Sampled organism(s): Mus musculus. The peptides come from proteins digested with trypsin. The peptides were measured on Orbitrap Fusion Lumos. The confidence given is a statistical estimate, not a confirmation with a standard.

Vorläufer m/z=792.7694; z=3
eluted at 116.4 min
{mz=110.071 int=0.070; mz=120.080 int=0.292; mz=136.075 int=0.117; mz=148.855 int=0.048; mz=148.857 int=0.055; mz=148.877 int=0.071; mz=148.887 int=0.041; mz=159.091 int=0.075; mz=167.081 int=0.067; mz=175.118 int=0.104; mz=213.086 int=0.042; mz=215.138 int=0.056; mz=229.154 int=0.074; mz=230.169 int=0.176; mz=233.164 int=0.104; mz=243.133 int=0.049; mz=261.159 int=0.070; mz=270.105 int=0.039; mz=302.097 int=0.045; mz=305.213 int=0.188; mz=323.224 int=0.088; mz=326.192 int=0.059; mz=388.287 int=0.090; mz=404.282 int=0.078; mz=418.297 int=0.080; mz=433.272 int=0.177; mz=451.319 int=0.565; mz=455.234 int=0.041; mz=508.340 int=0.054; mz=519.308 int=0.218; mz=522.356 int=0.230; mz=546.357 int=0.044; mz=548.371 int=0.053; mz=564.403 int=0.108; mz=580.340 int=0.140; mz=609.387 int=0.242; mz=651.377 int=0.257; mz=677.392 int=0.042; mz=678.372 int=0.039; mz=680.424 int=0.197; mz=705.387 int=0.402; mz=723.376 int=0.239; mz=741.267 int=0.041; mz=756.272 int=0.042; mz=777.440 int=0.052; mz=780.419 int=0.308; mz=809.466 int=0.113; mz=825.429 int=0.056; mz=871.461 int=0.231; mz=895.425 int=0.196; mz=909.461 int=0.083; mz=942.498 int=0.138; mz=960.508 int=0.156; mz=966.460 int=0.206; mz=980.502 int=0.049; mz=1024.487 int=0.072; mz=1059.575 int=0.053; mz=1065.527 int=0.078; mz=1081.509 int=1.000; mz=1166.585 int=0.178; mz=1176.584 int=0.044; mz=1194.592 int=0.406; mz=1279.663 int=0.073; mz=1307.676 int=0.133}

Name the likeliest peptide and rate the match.
  [TMTpro]-QFAEEN[Deamidated]GLLFLEASAK[TMTpro] (confident)

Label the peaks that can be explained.
120.080: F immonium
215.138: internal-LE-CO
233.164: internal-LF-CO
243.133: internal-LE
261.159: internal-LF
302.097: internal-EN[Deamidated]G
305.213: tag ion
433.272: b1
451.319: y1
522.356: y2
580.340: b2
609.387: y3
651.377: b3
680.424: y4
780.419: b4
809.466: y5
909.461: b5
1024.487: b6
1081.509: b7
1176.584: b8-H2O
1194.592: b8
1307.676: b9

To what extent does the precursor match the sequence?
By calculation the m/z is 792.7696, which means an error of -0.3 ppm.